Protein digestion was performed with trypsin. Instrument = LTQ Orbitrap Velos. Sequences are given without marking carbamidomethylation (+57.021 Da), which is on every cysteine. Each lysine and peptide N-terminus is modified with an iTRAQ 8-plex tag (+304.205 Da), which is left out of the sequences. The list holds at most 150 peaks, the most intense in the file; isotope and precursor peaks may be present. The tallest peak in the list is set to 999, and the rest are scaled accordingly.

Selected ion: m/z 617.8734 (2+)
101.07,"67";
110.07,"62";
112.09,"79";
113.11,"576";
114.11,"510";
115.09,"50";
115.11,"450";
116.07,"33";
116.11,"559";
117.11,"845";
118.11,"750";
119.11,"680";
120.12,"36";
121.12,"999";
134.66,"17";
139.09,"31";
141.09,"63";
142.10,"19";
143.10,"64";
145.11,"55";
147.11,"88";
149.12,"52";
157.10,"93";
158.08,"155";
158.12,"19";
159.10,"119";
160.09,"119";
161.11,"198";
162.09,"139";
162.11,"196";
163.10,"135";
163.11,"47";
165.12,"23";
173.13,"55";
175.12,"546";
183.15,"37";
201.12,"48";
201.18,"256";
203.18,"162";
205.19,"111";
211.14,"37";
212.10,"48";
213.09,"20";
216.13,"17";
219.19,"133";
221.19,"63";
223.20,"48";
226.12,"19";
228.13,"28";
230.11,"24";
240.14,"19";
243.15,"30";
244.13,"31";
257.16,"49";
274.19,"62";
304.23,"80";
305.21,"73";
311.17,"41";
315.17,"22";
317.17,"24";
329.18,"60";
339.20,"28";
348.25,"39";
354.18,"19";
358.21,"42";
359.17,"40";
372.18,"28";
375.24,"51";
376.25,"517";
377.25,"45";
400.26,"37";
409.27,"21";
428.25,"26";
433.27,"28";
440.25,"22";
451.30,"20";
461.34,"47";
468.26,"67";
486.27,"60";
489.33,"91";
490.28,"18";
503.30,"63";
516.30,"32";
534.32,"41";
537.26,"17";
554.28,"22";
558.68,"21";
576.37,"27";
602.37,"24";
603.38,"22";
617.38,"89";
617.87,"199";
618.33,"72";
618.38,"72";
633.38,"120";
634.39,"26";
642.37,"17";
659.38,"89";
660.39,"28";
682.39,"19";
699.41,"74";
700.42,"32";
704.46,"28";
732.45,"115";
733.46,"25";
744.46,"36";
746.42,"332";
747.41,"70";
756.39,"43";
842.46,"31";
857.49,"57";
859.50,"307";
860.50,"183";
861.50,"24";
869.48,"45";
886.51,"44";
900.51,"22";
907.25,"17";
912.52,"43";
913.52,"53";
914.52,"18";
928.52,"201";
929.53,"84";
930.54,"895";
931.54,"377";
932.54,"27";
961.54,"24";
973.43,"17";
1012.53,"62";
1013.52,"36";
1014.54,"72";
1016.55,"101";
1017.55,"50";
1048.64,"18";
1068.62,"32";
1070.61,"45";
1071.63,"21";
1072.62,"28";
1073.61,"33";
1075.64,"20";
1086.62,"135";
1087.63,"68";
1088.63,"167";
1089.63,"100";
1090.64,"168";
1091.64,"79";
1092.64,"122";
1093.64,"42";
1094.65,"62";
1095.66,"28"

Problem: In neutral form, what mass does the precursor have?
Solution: It comes to 1233.732 Da, via (m/z − 1.00728) × 2.

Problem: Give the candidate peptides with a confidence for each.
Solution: AISGVQTVR
P(correct): 0.99
Close rivals: nothing close

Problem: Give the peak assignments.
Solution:
- immonium Q, 101.07
- immonium R-NH3, 112.09
- reporter, 113.11
- reporter, 114.11
- reporter, 115.11
- reporter, 116.11
- reporter, 117.11
- reporter, 118.11
- reporter, 119.11
- reporter, 120.12
- reporter, 121.12
- y(1), 175.12
- y(4)-H2O^2, 243.15
- y(2)-NH3, 257.16
- y(2), 274.19
- int. VQT-H2O, 311.17
- int. VQT, 329.18
- a(1), 348.25
- y(3)-NH3, 358.21
- int. SGVQ, 372.18
- y(3), 375.24
- b(1), 376.25
- b(1) 13C, 377.25
- int. VQTV, 428.25
- a(2), 461.34
- y(4)-NH3, 486.27
- b(2), 489.33
- y(4), 503.30
- b(3), 576.37
- y(5), 602.37
- p^2, 617.87
- p^2 13C, 618.38
- b(4), 633.38
- y(6), 659.38
- y(6) 13C, 660.39
- a(5), 704.46
- b(5), 732.45
- y(7), 746.42
- y(7) 13C, 747.41
- y(8)-NH3, 842.46
- y(8), 859.50
- y(8) 13C, 860.50
- y(8) 13C2, 861.50
- b(7), 961.54

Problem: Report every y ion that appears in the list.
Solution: y1, y2, y3, y4, y5, y6, y7 and y8.

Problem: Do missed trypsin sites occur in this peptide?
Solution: No missed cleavages.

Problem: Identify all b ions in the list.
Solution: b1, b2, b3, b4, b5 and b7.